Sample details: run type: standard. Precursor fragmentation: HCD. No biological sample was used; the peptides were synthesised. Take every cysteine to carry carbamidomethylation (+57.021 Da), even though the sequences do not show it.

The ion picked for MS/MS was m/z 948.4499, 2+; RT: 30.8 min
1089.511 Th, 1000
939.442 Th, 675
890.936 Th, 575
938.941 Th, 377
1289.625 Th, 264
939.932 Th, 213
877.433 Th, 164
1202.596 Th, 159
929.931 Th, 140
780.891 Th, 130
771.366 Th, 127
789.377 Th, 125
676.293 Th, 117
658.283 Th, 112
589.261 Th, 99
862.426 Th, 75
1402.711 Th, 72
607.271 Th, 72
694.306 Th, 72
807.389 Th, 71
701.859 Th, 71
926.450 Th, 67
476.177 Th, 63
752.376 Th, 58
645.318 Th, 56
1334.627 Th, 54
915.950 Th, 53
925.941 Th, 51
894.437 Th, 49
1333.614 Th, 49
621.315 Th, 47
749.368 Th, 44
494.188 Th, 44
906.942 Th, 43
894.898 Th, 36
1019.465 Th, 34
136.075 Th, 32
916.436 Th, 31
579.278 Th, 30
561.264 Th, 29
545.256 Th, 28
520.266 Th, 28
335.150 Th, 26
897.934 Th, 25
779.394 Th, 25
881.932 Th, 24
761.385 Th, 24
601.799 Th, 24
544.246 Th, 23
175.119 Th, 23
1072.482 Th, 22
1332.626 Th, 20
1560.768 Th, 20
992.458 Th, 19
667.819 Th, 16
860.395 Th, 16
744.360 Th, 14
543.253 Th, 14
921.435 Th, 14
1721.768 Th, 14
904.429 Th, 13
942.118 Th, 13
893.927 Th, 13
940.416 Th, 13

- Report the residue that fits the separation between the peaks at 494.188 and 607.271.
  Subtraction gives 113.083, which matches the residue mass of leucine or isoleucine (L/I) (113.084).

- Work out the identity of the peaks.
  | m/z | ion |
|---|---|
| 175.12 | y1+ |
| 335.15 | y2+ |
| 520.27 | y4+ |
| 621.32 | y5+ |
| 749.37 | y6+ |
| 877.43 | y7+ |
| 992.46 | y8+ |
| 1089.51 | y9+ |
| 545.26 | y9++ |
| 1202.60 | y10+ |
| 601.80 | y10++ |
| 1289.63 | y11+ |
| 645.32 | y11++ |
| 1402.71 | y12+ |
| 701.86 | y12++ |
| 752.38 | y13++ |
| 1560.77 | y14+ |
| 780.89 | y14++ |
| 862.43 | y15++ |
| 890.94 | y16++ |
| 494.19 | b5+ |
| 607.27 | b6+ |
| 694.31 | b7+ |
| 807.39 | b8+ |
| 1019.47 | b10+ |
| 1721.77 | b16+ |
| 860.40 | y7-NH3+ |
| 1072.48 | y9-NH3+ |
| 881.93 | y16-H2O++ |
| 476.18 | b5-H2O+ |
| 589.26 | b6-H2O+ |
| 676.29 | b7-H2O+ |
| 789.38 | b8-H2O+ |
| 579.28 | a6+ |
| 779.39 | a8+ |
| 939.44 | prec-H2O++ |
| 939.93 | prec-NH3++ |
| 136.08 | Imm-Y |

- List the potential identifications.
  DGYGTLSLPDQQTGKCR (99%)

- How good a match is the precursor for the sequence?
  The calculated m/z is 948.4494, so the error is +0.5 ppm.

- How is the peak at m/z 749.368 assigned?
  m/z 749.368 corresponds to y6+, i.e. the last 6 residues (QTGKCR), charge 1+.

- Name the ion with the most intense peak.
  Peak m/z 1089.511 -> y9+: the last 9 residues (PDQQTGKCR), charge 1+.